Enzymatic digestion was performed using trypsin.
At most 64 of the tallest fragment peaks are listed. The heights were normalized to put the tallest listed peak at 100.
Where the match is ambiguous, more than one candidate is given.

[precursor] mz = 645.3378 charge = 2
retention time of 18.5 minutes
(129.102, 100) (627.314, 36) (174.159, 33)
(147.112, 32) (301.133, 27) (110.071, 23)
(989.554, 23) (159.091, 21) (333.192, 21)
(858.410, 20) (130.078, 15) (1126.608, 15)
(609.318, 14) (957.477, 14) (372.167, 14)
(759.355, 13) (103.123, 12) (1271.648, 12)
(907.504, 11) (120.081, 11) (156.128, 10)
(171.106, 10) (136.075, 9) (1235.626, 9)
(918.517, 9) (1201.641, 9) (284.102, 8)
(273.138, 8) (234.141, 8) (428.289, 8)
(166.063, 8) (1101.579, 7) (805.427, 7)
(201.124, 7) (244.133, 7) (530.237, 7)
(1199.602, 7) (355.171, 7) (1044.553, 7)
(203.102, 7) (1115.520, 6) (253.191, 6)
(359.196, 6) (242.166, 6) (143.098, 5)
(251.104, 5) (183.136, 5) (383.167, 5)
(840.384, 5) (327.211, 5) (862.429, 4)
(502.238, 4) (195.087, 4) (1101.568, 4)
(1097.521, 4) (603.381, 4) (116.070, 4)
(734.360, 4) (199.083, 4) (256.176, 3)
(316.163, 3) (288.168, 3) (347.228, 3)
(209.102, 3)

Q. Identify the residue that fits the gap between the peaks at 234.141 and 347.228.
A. Observed 113.087, residue mass 113.084, matched to leucine or isoleucine (L/I).

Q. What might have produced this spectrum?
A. YHAIESLEISK [near certain, 99%]

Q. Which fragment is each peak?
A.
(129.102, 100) [y1-H2O] (627.314, 36) [?] (174.159, 33) [?]
(147.112, 32) [y1] (301.133, 27) [b2] (110.071, 23) [imm(H)]
(989.554, 23) [y9] (159.091, 21) [?] (333.192, 21) [?]
(858.410, 20) [?] (130.078, 15) [?] (1126.608, 15) [y10]
(609.318, 14) [?] (957.477, 14) [?] (372.167, 14) [b3]
(759.355, 13) [?] (103.123, 12) [?] (1271.648, 12) [?]
(907.504, 11) [?] (120.081, 11) [?] (156.128, 10) [?]
(171.106, 10) [?] (136.075, 9) [imm(Y)] (1235.626, 9) [?]
(918.517, 9) [y8] (1201.641, 9) [?] (284.102, 8) [?]
(273.138, 8) [a2] (234.141, 8) [y2] (428.289, 8) [?]
(166.063, 8) [?] (1101.579, 7) [?] (805.427, 7) [y7]
(201.124, 7) [?] (244.133, 7) [?] (530.237, 7) [?]
(1199.602, 7) [?] (355.171, 7) [?] (1044.553, 7) [?]
(203.102, 7) [?] (1115.520, 6) [?] (253.191, 6) [?]
(359.196, 6) [?] (242.166, 6) [?] (143.098, 5) [?]
(251.104, 5) [?] (183.136, 5) [?] (383.167, 5) [?]
(840.384, 5) [?] (327.211, 5) [?] (862.429, 4) [?]
(502.238, 4) [?] (195.087, 4) [?] (1101.568, 4) [?]
(1097.521, 4) [?] (603.381, 4) [?] (116.070, 4) [?]
(734.360, 4) [?] (199.083, 4) [?] (256.176, 3) [?]
(316.163, 3) [?] (288.168, 3) [?] (347.228, 3) [y3]
(209.102, 3) [?]